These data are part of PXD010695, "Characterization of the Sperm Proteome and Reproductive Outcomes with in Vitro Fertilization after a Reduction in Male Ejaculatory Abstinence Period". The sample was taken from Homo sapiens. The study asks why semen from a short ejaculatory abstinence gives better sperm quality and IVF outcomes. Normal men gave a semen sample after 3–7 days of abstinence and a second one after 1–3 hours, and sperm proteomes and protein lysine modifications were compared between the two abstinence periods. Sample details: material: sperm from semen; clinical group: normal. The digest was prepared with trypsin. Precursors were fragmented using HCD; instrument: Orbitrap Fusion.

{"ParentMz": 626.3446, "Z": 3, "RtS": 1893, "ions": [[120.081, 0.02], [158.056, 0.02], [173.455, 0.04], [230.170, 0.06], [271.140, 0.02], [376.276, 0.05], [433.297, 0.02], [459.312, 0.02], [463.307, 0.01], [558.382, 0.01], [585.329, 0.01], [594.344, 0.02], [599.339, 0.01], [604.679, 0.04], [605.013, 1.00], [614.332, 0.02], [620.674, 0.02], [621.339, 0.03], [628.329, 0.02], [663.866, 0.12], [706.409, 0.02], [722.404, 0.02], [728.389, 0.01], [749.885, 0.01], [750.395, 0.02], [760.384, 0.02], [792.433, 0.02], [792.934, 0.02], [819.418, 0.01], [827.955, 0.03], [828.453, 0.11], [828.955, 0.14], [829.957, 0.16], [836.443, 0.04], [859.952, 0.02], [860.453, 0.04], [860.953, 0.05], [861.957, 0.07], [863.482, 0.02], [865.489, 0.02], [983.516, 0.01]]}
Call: (tmt)-GYSVGGLLQEVM(ox)K(tmt), carrying a sodium ion in place of a proton (+21.982 Da) at an undetermined site
Match confidence: very low
Other contenders: none
Fragment ions:
m/z 376.28: y1
m/z 621.34: y9++
m/z 750.40: b6
m/z 863.48: b7
m/z 459.31: y2-CH4SO
m/z 558.38: y3-CH4SO
m/z 722.40: a6
m/z 605.01: prec-CH4SO+++
m/z 620.67: prec-NH3+++
m/z 230.17: intact tag